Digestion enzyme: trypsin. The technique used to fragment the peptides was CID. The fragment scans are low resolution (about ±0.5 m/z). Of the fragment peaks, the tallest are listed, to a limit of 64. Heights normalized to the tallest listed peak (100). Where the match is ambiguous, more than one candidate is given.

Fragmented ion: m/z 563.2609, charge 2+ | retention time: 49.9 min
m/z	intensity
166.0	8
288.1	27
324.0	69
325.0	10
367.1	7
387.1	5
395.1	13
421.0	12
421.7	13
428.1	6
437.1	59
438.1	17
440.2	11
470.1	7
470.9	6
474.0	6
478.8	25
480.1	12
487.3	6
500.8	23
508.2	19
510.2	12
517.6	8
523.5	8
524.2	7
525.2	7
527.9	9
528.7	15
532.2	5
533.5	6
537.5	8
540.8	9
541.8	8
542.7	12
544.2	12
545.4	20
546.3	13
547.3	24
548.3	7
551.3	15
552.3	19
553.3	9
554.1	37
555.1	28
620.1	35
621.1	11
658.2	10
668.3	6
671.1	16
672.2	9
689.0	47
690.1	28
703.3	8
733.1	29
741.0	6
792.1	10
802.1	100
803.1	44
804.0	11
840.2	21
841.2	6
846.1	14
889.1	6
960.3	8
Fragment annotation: y1 (166.0) | y3 (324.0) | y4 (437.1) | y7 (792.1) | b6 (689.0) | b7 (802.1) | b8 (889.1) | b9 (960.3) | b6-18 (671.1) | a5 (532.2) | parent-18^2 (554.1) | y4 M+1 (438.1) | b6-18 M+1 (672.2) | b6 M+1 (690.1) | b7 M+1 (803.1)
Rank 1: VFSPEEISAM[Oxidation]
Certainty: 0.95
Other contenders: none in contention
PTMs: oxidation on M10
Chemical formula: C49H76N10O18S
Intensity explained: 43%
Bond coverage: 5 of 9
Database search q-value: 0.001